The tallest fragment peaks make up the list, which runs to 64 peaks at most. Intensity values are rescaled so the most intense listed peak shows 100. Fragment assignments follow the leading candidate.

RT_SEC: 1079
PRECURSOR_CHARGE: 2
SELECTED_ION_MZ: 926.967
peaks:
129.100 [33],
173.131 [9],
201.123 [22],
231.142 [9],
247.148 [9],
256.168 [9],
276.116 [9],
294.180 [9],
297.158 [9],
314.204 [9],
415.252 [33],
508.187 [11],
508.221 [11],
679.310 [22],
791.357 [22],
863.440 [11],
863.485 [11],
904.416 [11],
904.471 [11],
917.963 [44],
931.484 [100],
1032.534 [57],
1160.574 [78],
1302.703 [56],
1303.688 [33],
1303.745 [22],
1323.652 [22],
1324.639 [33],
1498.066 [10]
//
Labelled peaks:
y8 931.48
y9 1032.53
y10 1160.57
y11 1323.65
b2 201.12
b3 314.20
b4 415.25
a2 173.13
prec-H2O(2+) 917.96
Call: TVITDYQTPENTTLTR
Match probability: 90%
Elemental formula: C79H129N21O30; Matched intensity: 51%; Neutral mass: 1851.919 Da; Stretches of unproven order: T1-V2, P9-R16

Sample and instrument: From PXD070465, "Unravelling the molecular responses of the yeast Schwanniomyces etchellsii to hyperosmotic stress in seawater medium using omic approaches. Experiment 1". Sample details: organism: Schwanniomyces etchellsii; strain: CECT 11406; material: yeast cells. Proteolytic enzyme: trypsin. MS instrument: TripleTOF 6600+.